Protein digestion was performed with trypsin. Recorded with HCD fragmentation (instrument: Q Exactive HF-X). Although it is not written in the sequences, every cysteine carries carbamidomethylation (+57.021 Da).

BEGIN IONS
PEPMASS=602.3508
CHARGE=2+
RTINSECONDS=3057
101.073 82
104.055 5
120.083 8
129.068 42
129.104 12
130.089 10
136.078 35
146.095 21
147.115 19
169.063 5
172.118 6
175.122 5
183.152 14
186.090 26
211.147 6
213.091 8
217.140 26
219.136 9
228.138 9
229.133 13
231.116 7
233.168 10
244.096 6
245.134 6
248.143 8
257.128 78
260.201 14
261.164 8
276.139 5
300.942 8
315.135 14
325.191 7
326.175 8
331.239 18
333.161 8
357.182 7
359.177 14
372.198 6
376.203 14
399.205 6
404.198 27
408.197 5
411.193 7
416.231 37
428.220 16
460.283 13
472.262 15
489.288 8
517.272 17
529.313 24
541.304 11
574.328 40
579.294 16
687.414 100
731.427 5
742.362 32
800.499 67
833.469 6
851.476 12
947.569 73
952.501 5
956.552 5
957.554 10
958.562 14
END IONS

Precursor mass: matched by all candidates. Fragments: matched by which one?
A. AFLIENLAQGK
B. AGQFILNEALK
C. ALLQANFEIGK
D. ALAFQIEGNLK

Choose B, AGQFILNEALK.

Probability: 99%
Assigned peaks:
101.073,a2
120.083,immonium F
129.068,b2
129.104,y1-H2O
130.089,y1-NH3
147.115,y1
186.090,int. GQ
228.138,int. LN
229.133,a3
233.168,int. FI-CO
244.096,int. NE
248.143,int. QF-CO
257.128,b3
260.201,y2
261.164,int. FI
276.139,int. QF
315.135,int. NEA
331.239,y3
333.161,int. GQF
357.182,int. LNE
376.203,a4
404.198,b4
428.220,int. LNEA
460.283,y4
529.313,y9-H2O++
574.328,y5
687.414,y6
800.499,y7
947.569,y8
Another precursor seems to contribute: KPFYLTTPIYYPSGR (3+), giving y1 175.122, y4 416.231, y5 579.294, y6 742.362, b7 851.476, y8 952.501